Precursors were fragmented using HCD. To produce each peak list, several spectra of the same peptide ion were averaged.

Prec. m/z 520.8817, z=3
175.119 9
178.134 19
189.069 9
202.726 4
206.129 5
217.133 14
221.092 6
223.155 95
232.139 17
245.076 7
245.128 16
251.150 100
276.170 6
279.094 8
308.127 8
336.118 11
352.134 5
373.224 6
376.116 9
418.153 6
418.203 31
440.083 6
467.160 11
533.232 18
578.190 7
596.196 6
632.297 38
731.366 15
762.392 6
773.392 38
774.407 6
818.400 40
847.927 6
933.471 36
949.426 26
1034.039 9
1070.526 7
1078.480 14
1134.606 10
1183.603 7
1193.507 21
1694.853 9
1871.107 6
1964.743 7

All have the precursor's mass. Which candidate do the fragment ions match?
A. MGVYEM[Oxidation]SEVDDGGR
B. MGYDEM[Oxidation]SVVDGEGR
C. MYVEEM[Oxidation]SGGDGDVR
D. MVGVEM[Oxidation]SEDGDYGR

The peptide is MGYDEM[Oxidation]SVVDGEGR (B). How many b and y ions match? 3 for A, 11 for B, 1 for C and 2 for D.

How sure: almost certain, 98%
Annotated peaks:
y(1): 175.119
b(2): 189.069
y(2): 232.139
GYD internal: 336.118
b(3): 352.134
y(4): 418.203
b(4): 467.160
y(5): 533.232
b(5)-H2O: 578.190
b(5): 596.196
y(6): 632.297
y(7): 731.366
y(8): 818.400